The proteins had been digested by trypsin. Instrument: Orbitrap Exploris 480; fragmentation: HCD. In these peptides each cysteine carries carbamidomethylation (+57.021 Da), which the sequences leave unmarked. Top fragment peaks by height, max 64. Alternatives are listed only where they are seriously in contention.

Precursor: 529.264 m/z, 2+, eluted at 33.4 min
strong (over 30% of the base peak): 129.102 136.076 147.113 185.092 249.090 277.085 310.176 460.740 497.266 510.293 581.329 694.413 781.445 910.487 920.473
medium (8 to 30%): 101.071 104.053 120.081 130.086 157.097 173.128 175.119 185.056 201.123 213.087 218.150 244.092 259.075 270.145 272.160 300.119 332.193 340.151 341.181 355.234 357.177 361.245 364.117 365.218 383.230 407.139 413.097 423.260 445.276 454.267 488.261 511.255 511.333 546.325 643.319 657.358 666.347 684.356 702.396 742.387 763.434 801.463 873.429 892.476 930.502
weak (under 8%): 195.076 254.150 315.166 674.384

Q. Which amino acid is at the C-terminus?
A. Lysine (K).

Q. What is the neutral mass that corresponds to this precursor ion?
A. That works out to 1056.513 Da: (m/z − 1.00728) × 2.

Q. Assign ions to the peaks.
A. 147.11 = y1 +K | 310.18 = y2 +Y | 423.26 = y3 +L | 510.29 = y4 +S | 581.33 = y5 +A | 694.41 = y6 +L | 781.45 = y7 +S | 910.49 = y8 +E | 277.09 = b2 +M(+15.99)E | 364.12 = b3 +S | 129.10 = y1-H2O | 130.09 = y1-NH3 | 763.43 = y7-H2O | 892.48 = y8-H2O | 213.09 = b2-CH4SO | 259.08 = b2-H2O | 300.12 = b3-CH4SO | 684.36 = b7-CH4SO | 249.09 = a2 | 497.27 = prec-CH4SO^2 | 173.13 = int SL-CO | 201.12 = int SL | 254.15 = int SLA-H2O | 272.16 = int SLA | 104.05 = immonium M | 136.08 = immonium Y

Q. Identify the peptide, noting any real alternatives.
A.
1. M(+15.99)ESLASLYK | 99%

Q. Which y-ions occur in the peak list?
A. y1, y2, y3, y4, y5, y6, y7 and y8.